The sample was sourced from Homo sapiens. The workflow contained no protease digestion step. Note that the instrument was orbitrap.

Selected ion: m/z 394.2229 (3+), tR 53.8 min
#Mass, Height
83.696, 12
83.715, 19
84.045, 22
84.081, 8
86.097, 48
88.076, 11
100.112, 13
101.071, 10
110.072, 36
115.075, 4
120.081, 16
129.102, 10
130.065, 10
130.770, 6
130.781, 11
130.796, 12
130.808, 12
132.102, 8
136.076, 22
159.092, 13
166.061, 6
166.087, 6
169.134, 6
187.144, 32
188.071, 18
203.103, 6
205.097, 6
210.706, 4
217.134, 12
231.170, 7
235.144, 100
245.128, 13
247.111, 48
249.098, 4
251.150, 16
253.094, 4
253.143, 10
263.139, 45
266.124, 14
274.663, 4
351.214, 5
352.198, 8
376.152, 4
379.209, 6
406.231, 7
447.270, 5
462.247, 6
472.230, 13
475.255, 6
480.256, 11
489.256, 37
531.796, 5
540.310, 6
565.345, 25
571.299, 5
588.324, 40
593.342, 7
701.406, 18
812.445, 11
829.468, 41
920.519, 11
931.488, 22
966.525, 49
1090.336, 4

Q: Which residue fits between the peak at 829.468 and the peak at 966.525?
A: With a residue mass of 137.059, histidine (H) matches the gap of 137.057.

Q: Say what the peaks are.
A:
m/z 205.097: y1
m/z 489.256: y3
m/z 588.324: y4
m/z 701.406: y5
m/z 829.468: y6
m/z 966.525: y7
m/z 540.310: y8^2
m/z 352.198: b3
m/z 480.256: b4
m/z 593.342: b5
m/z 472.230: y3-17
m/z 571.299: y4-17
m/z 812.445: y6-17
m/z 475.255: y7-17^2
m/z 531.796: y8-17^2
m/z 462.247: b4-18
m/z 187.144: a2
m/z 565.345: a5
m/z 251.150: IH internal
m/z 266.124: HQ internal
m/z 379.209: IHQ internal
m/z 84.045: imm(Q-17)
m/z 86.097: imm(L/I)
m/z 101.071: imm(Q)
m/z 110.072: imm(H)
m/z 159.092: imm(W)

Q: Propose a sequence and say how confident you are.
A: TIHQIVRQW
Match confidence: 99%
Other contenders: none in contention

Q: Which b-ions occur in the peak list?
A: b3, b4 and b5.